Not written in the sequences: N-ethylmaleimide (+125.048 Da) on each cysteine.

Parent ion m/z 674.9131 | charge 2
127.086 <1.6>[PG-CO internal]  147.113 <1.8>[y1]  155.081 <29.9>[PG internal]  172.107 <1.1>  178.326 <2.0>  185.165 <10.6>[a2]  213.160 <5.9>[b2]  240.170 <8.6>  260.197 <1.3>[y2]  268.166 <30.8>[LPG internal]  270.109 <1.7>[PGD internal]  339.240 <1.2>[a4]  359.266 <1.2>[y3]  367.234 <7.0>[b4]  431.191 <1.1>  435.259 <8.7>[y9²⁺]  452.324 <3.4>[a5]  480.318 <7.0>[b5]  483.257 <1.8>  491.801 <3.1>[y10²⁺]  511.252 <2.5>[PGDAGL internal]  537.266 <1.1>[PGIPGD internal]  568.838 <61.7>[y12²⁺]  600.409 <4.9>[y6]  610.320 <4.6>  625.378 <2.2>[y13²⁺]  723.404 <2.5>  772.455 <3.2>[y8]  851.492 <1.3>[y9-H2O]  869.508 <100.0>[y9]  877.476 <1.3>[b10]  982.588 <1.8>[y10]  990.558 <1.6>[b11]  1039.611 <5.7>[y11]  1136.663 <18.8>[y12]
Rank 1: VLPGIPGDAGLVLK [very high, 99%]
Mods: none | Bonds covered: 11 of 13 | Measured neutral mass: 1347.812 Da | Specificity: one end was not made by the enzyme | Order not shown by the fragments: G7-D8, A9-G10

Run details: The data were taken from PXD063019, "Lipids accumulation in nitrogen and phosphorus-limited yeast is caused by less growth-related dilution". Species listed for the study: Yarrowia lipolytica and Rhodotorula toruloides. Conditions of this sample: strain: IFO0880; material: cells; method: label-free data-dependent acquisition, Orbitrap Fusion Lumos. Peptides were generated by digestion with trypsin. Fragmentation technique: HCD.